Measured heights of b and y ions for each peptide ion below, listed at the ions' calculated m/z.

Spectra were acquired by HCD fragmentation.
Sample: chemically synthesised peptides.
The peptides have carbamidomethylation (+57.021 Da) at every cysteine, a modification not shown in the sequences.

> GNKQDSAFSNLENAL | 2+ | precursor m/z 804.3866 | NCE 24
[132.102,7] <y1> / [172.072,2] <b2> / [203.139,20] <y2> / [300.167,10] <b3> / [317.182,33] <y3> /
[428.225,23] <b4> / [446.225,17] <y4> / [468.215,1] <b9^2> / [525.236,6] <b10^2> / [543.252,21] <b5> /
[559.309,8] <y5> / [581.778,10] <b11^2> / [630.284,16] <b6> / [646.299,12] <b12^2> / [673.352,10] <y6> /
[701.321,27] <b7> / [703.321,29] <b13^2> / [718.854,3] <y13^2> / [738.839,100] <b14^2> / [760.384,18] <y7> /
[848.390,37] <b8> / [907.452,11] <y8> / [935.422,13] <b9> / [978.489,4] <y9> / [1049.465,16] <b10> /
[1065.521,2] <y10> / [1162.549,20] <b11> / [1291.591,29] <b12> / [1308.607,3] <y12> / [1405.634,5] <b13>

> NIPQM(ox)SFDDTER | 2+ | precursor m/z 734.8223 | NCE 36
[175.119,35] <y1> / [228.134,16] <b2> / [304.162,7] <y2> / [405.209,67] <y3> / [520.236,62] <y4> /
[572.732,3] <y9^2> / [621.259,44] <y10^2> / [635.263,40] <y5> / [782.332,36] <y6> / [869.364,100] <y7> /
[1016.399,52] <y8> / [1064.435,5] <b9> / [1144.458,15] <y9> / [1241.510,34] <y10>

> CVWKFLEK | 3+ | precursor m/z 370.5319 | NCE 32
[147.113,89] <y1> / [260.106,46] <b2> / [276.155,62] <y2> / [332.705,12] <y5^2> / [389.239,66] <y3> /
[425.745,12] <y6^2> / [446.186,11] <b3> / [536.308,100] <y4> / [664.403,55] <y5> / [850.482,8] <y6>

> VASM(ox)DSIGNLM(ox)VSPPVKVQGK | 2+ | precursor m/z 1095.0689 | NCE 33
[147.113,2] <y1> / [171.113,7] <b2> / [204.134,8] <y2> / [258.145,5] <b3> / [332.193,15] <y3> /
[431.261,17] <y4> / [520.207,5] <b5> / [559.356,17] <y5> / [607.239,6] <b6> / [755.477,12] <y7> /
[852.530,100] <y8> / [939.562,40] <y9> / [1004.472,5] <b10> / [1010.016,5] <y19^2> / [1038.631,14] <y10> /
[1185.666,10] <y11> / [1298.750,9] <y12> / [1469.814,22] <y14> / [1669.931,5] <y16>

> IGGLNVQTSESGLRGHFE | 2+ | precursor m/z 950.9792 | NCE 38
[148.060,3] <y1> / [171.113,30] <b2> / [228.134,100] <b3> / [295.129,6] <y2> / [341.218,6] <b4> /
[432.188,14] <y3> / [455.261,10] <b5> / [489.209,13] <y4> / [554.330,7] <b6> / [559.765,1] <y10^2> /
[645.310,9] <y5> / [758.394,3] <y6> / [815.416,12] <y7> / [902.448,32] <y8> / [1031.490,12] <y9> /
[1118.522,35] <y10> / [1219.570,48] <y11> / [1347.629,41] <y12> / [1446.697,14] <y13> / [1560.740,11] <y14>

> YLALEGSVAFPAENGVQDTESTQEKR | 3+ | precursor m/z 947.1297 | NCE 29
[175.119,27] <y1> / [277.155,49] <b2> / [348.192,74] <b3> / [894.922,100] <y16^2> / [968.456,39] <y17^2> /
[978.485,17] <y8> / [1003.974,58] <y18^2> / [1053.509,17] <y19^2> / [1097.025,17] <y20^2> / [1125.535,39] <y21^2> /
[1190.057,34] <y22^2> / [1246.599,17] <y23^2> / [1282.117,20] <y24^2> / [1320.639,14] <y11> / [1491.703,14] <y13> /
[1788.836,13] <y16>

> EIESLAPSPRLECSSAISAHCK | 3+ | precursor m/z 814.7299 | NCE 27
[147.113,2] <y1> / [243.134,5] <b2> / [307.143,3] <y2> / [444.202,3] <y3> / [459.209,4] <b4> /
[572.293,3] <b5> / [602.271,3] <y5> / [643.330,2] <b6> / [715.356,2] <y6> / [808.388,7] <y14^2> /
[851.904,3] <y15^2> / [900.430,100] <y16^2> / [935.949,58] <y17^2> / [992.491,16] <y18^2> / [1036.007,22] <y19^2> /
[1100.528,21] <y20^2>

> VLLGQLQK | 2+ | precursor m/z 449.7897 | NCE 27
[147.113,3] <y1> / [213.160,34] <b2> / [275.171,5] <y2> / [326.244,2] <b3> / [343.713,6] <y6^2> /
[388.255,5] <y3> / [400.255,2] <y7^2> / [511.324,1] <b5> / [516.314,2] <y4> / [573.336,33] <y5> /
[624.408,1] <b6> / [686.420,100] <y6> / [752.466,1] <b7> / [799.504,17] <y7>

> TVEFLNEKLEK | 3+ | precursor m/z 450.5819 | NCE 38
[147.113,56] <y1> / [201.123,89] <b2> / [276.155,23] <y2> / [389.239,57] <y3> / [437.256,21] <y7^2> /
[517.334,38] <y4> / [646.377,42] <y5> / [760.420,100] <y6> / [873.504,53] <y7> / [1020.572,11] <y8>

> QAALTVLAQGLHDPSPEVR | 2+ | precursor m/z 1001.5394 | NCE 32
[175.119,12] <y1> / [200.103,12] <b2> / [271.140,13] <b3> / [274.187,5] <y2> / [384.224,3] <b4> /
[485.272,4] <b5> / [500.283,5] <y4> / [653.331,4] <y12^2> / [684.367,100] <y6> / [697.424,3] <b7> /
[799.394,5] <y7> / [866.473,5] <y16^2> / [901.992,4] <y17^2> / [936.453,14] <y8> / [1106.559,28] <y10> /
[1234.617,14] <y11> / [1305.655,28] <y12> / [1318.711,7] <b13> / [1418.739,23] <y13> / [1517.807,11] <y14> /
[1618.855,10] <y15>